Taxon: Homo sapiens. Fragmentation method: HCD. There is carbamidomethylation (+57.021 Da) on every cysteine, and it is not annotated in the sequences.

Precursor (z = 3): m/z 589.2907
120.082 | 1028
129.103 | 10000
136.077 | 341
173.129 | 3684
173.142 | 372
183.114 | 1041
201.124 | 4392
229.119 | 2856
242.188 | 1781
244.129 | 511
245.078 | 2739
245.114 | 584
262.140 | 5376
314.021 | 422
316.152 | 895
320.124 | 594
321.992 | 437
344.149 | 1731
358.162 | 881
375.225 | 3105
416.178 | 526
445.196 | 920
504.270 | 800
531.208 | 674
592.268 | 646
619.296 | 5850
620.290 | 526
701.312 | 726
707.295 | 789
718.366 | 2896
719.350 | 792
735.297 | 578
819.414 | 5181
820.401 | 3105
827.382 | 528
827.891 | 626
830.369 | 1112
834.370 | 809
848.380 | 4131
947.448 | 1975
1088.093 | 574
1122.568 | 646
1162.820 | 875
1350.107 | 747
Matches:
* IDGDKDGFVTVDELKD | very high, 99%
Modifications: none | Error: +4.8 ppm | Protein: Calumenin (CALU, O43852) | Organism: Homo sapiens | Precursor neutral mass: 1764.850 Da | Residues the ladder does not order: I1-D2, G3-D6, K15-D16
Peak annotations: 120.082 is imm(F); 201.124 is a(2); 229.119 is b(2); 242.188 is int. LK; 244.129 is y(2)-H2O; 245.078 is int. DE; 245.114 is y(2)-NH3; 262.140 is y(2); 316.152 is int. TVD; 320.124 is int. DGF; 344.149 is int. VDE; 358.162 is int. DEL; 375.225 is y(3); 416.178 is b(8)-NH3 2+; 445.196 is int. TVDE; 504.270 is y(4); 619.296 is y(5); 701.312 is b(7); 718.366 is y(6); 819.414 is y(7); 830.369 is b(8)-H2O; 848.380 is b(8); 947.448 is b(9); 1122.568 is y(10)